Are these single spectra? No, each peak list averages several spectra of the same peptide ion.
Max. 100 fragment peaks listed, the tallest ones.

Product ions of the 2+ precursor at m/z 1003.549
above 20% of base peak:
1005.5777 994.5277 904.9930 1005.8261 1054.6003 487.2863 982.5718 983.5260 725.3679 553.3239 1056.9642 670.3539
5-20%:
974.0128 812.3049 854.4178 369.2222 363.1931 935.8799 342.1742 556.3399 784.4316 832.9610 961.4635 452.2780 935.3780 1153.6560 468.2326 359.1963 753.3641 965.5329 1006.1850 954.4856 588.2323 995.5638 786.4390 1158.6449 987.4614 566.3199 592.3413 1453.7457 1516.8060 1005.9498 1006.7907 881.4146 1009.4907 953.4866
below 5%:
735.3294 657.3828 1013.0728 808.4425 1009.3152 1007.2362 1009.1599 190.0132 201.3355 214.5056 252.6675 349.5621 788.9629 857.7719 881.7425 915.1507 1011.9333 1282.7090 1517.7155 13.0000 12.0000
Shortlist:
1) TPAGLLGDEVAPVEGLKPSR (0.90)
Chemical formula: C88H148N24O29
Intensity explained: 29%
Order taken from the database: T1-L6, G7-D8, P12-V13, G15-L16, P18-R20
Fragment annotation: 994.5277 precursor-H2O^2, 487.2863 y4, 982.5718 y9, 725.3679 b8, 553.3239 b6, 854.4178 b9, 342.1742 y3-NH3, 452.2780 internal-PAGLL, 359.1963 y3, 965.5329 y9-NH3, 786.4390 y7, 592.3413 b7-H2O, 1453.7457 y14, 953.4866 b10, 657.3828 y6

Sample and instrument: The material is from Zea mays. Peptide fragmentation: CID.